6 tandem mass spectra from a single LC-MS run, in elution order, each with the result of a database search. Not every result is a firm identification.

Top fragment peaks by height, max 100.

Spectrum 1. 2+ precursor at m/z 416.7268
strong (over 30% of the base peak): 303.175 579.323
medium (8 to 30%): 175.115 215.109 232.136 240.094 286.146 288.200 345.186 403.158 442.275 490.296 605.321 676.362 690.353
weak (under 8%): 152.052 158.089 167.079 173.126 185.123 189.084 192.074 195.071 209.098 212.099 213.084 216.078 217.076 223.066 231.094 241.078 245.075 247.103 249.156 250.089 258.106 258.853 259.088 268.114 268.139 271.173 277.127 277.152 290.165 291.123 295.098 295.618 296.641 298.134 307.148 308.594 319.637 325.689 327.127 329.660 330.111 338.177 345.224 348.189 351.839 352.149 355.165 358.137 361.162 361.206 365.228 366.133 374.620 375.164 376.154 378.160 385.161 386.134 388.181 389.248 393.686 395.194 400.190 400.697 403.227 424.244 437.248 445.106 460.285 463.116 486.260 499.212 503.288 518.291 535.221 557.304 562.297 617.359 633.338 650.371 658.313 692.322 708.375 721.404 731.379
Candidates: unknown

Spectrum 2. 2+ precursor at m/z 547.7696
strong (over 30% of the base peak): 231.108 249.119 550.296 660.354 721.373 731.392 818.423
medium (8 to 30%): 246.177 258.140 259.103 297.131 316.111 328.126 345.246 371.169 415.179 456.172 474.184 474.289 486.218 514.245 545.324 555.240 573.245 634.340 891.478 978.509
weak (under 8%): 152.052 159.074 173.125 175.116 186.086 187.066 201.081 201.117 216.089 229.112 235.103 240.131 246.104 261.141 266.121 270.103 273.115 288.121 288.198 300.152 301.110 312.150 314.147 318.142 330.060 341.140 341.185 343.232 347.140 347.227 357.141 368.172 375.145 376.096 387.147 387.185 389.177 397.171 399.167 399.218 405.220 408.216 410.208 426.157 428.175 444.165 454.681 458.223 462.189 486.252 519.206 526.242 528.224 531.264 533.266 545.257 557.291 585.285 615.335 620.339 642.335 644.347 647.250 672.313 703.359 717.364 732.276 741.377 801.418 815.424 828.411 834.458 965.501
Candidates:
  EFPSPHQPR, low
Ion assignments: 175.116: y1, 249.119: a2, 259.103: b2-H2O, 634.340: y5, 703.359: y6-H2O, 721.373: y6, 818.423: y7, 965.501: y8

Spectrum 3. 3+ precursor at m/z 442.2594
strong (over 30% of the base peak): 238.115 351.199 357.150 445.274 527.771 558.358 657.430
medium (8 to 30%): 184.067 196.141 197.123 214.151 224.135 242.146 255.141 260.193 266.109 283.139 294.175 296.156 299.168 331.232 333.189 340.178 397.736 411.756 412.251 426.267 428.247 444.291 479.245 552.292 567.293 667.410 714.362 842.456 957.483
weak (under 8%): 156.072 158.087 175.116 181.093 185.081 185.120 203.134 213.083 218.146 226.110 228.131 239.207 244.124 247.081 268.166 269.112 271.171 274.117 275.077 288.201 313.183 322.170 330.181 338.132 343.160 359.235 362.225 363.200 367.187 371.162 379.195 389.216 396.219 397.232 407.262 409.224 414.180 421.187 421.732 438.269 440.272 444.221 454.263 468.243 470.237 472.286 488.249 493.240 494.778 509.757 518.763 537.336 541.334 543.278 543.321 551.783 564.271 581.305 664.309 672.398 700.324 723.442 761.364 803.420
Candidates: not identified

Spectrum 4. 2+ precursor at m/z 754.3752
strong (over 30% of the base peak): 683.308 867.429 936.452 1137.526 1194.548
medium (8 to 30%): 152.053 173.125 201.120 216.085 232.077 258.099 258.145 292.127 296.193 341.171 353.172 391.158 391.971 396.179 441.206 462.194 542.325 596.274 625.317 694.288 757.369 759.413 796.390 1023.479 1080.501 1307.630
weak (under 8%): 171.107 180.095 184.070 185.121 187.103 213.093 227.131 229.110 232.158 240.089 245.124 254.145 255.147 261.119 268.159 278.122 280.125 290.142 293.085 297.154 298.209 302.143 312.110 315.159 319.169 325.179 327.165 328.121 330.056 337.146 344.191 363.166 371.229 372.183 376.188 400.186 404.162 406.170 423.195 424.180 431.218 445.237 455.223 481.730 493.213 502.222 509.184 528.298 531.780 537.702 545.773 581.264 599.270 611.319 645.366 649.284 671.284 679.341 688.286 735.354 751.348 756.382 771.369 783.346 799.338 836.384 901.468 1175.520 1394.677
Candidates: not identified

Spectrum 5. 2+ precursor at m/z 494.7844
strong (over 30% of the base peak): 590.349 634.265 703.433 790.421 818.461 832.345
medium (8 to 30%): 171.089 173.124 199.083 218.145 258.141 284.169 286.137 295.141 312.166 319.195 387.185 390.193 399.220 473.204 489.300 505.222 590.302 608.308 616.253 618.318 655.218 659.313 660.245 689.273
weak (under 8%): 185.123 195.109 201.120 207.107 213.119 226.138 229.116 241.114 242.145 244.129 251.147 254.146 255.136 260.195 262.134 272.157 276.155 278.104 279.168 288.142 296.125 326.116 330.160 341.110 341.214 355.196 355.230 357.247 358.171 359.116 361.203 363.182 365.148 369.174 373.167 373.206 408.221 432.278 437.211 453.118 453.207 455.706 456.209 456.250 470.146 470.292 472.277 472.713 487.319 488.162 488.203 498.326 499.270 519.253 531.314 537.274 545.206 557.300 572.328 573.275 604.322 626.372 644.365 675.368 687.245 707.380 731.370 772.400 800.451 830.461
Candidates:
  IGDIVKSEK, low
Ion assignments: 258.141: a3, 276.155: y2, 286.137: b3, 363.182: y3, 399.220: b4, 590.349: y5, 703.433: y6, 800.451: y7-H2O, 818.461: y7

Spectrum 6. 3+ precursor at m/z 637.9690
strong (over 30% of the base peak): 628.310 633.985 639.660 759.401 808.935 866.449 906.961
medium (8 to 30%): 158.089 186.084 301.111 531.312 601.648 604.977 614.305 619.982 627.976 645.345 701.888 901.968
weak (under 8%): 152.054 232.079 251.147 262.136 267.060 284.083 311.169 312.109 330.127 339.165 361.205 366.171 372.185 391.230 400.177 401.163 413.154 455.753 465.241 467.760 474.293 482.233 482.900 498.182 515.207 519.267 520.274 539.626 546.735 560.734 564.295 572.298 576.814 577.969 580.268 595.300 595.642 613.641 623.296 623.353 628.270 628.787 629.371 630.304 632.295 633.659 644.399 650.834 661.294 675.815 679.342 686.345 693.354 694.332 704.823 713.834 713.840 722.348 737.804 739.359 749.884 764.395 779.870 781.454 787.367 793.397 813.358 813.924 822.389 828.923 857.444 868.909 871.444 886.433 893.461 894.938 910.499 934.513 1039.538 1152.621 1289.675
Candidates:
  YSYKDTDEEVKEHLR, low
Ion assignments: 158.089: y1-NH3, 391.230: y6++, 455.753: y7++, 520.274: y8++, 628.310: y10++, 632.295: precursor-NH3+++, 781.454: y6, 822.389: y13-H2O++, 910.499: y7, 1039.538: y8

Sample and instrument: Proteins were proteolysed with trypsin. Spectra from impact II.